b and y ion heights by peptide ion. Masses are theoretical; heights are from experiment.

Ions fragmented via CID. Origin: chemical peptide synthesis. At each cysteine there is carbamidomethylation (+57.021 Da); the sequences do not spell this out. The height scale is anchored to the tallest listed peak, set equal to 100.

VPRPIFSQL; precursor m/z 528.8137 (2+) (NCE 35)
    (197.128, 3) "b2"
    (260.160, 9) "y2"
    (347.193, 13) "y3"
    (353.230, 15) "b3"
    (355.721, 8) "b6^2"
    (399.237, 17) "b7^2"
    (463.266, 100) "b8^2"
    (479.279, 18) "y8^2"
    (494.261, 11) "y4"
    (563.366, 30) "b5"
    (704.398, 16) "y6"
    (710.435, 57) "b6"
    (797.467, 30) "b7"
    (860.499, 2) "y7"
    (925.525, 17) "b8"
    (957.552, 3) "y8"

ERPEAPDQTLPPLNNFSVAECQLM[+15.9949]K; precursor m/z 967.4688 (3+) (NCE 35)
    (512.246, 2) "b4"
    (569.280, 3) "b10^2"
    (583.283, 2) "b5"
    (695.321, 2) "y5"
    (779.897, 1) "b14^2"
    (795.363, 2) "b7"
    (824.364, 4) "y6"
    (833.900, 1) "y14^2"
    (836.918, 1) "b15^2"
    (882.426, 100) "y15^2"
    (895.401, 8) "y7"
    (910.452, 7) "b16^2"
    (923.422, 2) "b8"
    (938.968, 6) "y16^2"
    (953.968, 2) "b17^2"
    (994.470, 5) "y8"
    (1003.503, 3) "b18^2"
    (1024.469, 3) "b9"
    (1039.021, 3) "b19^2"
    (1081.502, 8) "y9"
    (1103.542, 3) "b20^2"
    (1137.553, 40) "b10"
    (1159.561, 3) "y20^2"
    (1228.570, 2) "y10"
    (1304.129, 2) "b23^2"
    (1308.128, 5) "y23^2"
    (1342.613, 2) "y11"
    (1377.647, 3) "b24^2"
    (1456.656, 1) "y12"
    (1666.793, 1) "y14"
    (1763.845, 5) "y15"

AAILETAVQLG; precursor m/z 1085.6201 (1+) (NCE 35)
    (599.340, 2) "b6"
    (670.377, 8) "b7"
    (769.445, 27) "b8"
    (897.504, 31) "b9"
    (1010.588, 100) "b10"

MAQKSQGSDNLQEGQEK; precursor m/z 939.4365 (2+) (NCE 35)
    (276.155, 2) "y2"
    (331.143, 7) "b3"
    (409.695, 5) "b8^2"
    (459.238, 19) "b4"
    (461.235, 36) "y4"
    (524.230, 4) "b10^2"
    (546.270, 16) "b5"
    (580.772, 5) "b11^2"
    (590.278, 26) "y5"
    (644.801, 2) "b12^2"
    (674.329, 25) "b6"
    (718.337, 25) "y6"
    (731.350, 11) "b7"
    (774.368, 36) "y14^2"
    (818.383, 2) "b8"
    (831.421, 28) "y7"
    (838.398, 22) "y15^2"
    (866.384, 19) "b16^2"
    (873.916, 21) "y16^2"
    (933.409, 5) "b9"
    (945.464, 10) "y8"
    (1047.452, 9) "b10"
    (1060.491, 11) "y9"
    (1147.523, 11) "y10"
    (1160.536, 25) "b11"
    (1204.544, 54) "y11"
    (1288.595, 10) "b12"
    (1332.603, 5) "y12"
    (1417.638, 19) "b13"
    (1419.635, 100) "y13"
    (1474.659, 2) "b14"
    (1547.730, 4) "y14"
    (1602.718, 5) "b15"

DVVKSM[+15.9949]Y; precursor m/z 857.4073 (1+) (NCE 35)
    (314.171, 22) "b3"
    (329.117, 3) "y2"
    (416.149, 14) "y3"
    (442.266, 24) "b4"
    (529.298, 47) "b5"
    (544.244, 100) "y4"
    (643.312, 86) "y5"
    (676.333, 58) "b6"
    (742.380, 37) "y6"

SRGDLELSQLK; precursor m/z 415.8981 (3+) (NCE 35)
    (130.602, 4) "y2^2"
    (147.113, 3) "y1"
    (238.147, 3) "y4^2"
    (244.140, 5) "b2"
    (260.197, 8) "y2"
    (265.140, 9) "b5^2"
    (294.689, 59) "y5^2"
    (301.162, 3) "b3"
    (329.661, 100) "b6^2"
    (359.211, 6) "y6^2"
    (386.203, 85) "b7^2"
    (388.255, 10) "y3"
    (475.287, 73) "y4"
    (493.749, 10) "b9^2"
    (501.777, 3) "y9^2"
    (529.273, 24) "b5"
    (550.291, 10) "b10^2"
    (588.372, 78) "y5"
    (658.315, 39) "b6"
    (717.414, 4) "y6"
    (771.400, 1) "b7"

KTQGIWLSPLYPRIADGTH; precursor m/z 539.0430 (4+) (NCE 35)
    (250.609, 2) "y5^2"
    (314.146, 2) "y3"
    (358.208, 5) "b3"
    (414.242, 66) "b7^2"
    (433.728, 3) "y8^2"
    (442.898, 26) "y12^3"
    (457.758, 31) "b8^2"
    (480.593, 3) "y13^3"
    (506.285, 1) "b9^2"
    (515.259, 8) "y9^2"
    (528.314, 8) "b5"
    (562.827, 1) "b10^2"
    (571.801, 5) "y10^2"
    (620.328, 100) "y11^2"
    (644.358, 1) "b11^2"
    (663.844, 58) "y12^2"
    (666.698, 3) "b18^3"
    (675.690, 1) "y18^3"
    (714.393, 8) "b6"
    (720.386, 10) "y13^2"
    (813.425, 6) "y14^2"
    (827.477, 7) "b7"
    (914.509, 8) "b8"